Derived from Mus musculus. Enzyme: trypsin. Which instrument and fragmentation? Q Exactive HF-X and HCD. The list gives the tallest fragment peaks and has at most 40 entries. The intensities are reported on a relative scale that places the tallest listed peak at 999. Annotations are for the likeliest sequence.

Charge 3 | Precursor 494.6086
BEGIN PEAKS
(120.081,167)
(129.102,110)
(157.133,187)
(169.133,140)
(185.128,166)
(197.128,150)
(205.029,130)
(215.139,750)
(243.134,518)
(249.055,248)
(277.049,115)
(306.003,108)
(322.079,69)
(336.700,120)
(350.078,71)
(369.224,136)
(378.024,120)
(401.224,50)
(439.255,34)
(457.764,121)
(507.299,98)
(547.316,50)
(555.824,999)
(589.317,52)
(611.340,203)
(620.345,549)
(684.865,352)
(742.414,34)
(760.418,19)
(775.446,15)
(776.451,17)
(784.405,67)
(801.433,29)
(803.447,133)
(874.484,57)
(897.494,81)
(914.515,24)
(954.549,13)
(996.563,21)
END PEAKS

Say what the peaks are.
Imm-F = 120.081 | int PV-28 = 169.133 | int PV = 197.128 | a2 = 215.139 | b2 = 243.134 | y5^2 = 336.700 | y3 = 369.224 | y6^2 = 401.224 | int EPVL = 439.255 | y7^2 = 457.764 | y8^2 = 507.299 | y9-17^2 = 547.316 | y9^2 = 555.824 | y10-18^2 = 611.340 | y10^2 = 620.345 | y11^2 = 684.865 | y6-17 = 784.405 | y6 = 801.433 | y7-17 = 897.494 | y7 = 914.515 | y8-17 = 996.563

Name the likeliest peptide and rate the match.
1. LEEPVLEFRPPR: secure

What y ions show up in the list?
y3, y5, y6, y7, y8, y9, y10 and y11.